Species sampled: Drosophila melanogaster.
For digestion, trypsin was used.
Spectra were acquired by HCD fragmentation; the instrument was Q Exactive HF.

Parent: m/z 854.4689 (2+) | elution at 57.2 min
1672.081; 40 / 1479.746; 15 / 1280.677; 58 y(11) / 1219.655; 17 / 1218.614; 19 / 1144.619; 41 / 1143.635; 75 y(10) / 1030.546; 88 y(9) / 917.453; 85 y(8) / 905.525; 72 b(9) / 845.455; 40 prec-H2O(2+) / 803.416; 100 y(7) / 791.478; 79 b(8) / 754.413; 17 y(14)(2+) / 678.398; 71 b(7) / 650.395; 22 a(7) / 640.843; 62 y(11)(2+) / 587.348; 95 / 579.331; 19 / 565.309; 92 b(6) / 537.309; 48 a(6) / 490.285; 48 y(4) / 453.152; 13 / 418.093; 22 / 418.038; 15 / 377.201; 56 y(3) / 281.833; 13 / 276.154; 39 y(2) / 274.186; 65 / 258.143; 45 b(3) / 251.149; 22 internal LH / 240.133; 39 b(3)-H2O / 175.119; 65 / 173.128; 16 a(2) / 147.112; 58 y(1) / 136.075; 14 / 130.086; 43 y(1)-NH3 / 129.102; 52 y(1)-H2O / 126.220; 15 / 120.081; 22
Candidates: {"VTGGLHLINPSELTEK": 0.99}
PTMs: none; Calculated monoisotopic mass: 1706.9203 Da; Precursor mass error: +1.7 ppm; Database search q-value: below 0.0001; Precursor neutral mass: 1706.923 Da